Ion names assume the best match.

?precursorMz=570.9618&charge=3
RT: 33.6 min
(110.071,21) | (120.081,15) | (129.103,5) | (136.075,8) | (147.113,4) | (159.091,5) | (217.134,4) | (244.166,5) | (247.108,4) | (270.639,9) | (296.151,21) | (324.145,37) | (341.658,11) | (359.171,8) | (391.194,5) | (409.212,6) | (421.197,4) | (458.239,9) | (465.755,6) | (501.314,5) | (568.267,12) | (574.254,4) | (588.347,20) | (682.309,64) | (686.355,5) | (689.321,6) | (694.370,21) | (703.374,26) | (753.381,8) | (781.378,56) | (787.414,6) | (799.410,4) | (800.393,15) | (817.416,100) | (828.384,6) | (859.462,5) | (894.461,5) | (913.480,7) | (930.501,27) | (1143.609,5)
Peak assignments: 110.071 [immonium H] | 120.081 [immonium F] | 129.103 [y_1-18] | 147.113 [y_1] | 159.091 [immonium W] | 244.166 [y_2] | 296.151 [a_2] | 324.145 [b_2] | 341.658 [b_5^2] | 359.171 [internal PFN] | 391.194 [b_6^2] | 409.212 [y_7^2] | 421.197 [b_3] | 458.239 [internal PFNV] | 465.755 [y_8^2] | 501.314 [y_4] | 568.267 [b_4] | 588.347 [y_5] | 682.309 [b_5] | 694.370 [y_12^2] | 703.374 [y_6] | 753.381 [a_6] | 781.378 [b_6] | 787.414 [y_13^2] | 799.410 [y_7-18] | 800.393 [y_7-17] | 817.416 [y_7] | 894.461 [b_7] | 913.480 [y_8-17] | 930.501 [y_8] | 1143.609 [y_10]
Possible sequences: {"HWPFNVINDSTRPK": 0.99}
Modified residues: none | Formula: C78H115N23O21 | Theoretical neutral mass: 1709.8638 Da | Precursor error: -0.1 ppm | Explained intensity: 91% | Cleavages seen: 12 of 13 | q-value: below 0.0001

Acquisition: Taxonomy: Scophthalmus maximus. The proteins were cleaved with trypsin. Data were collected with HCD fragmentation on Q Exactive HF.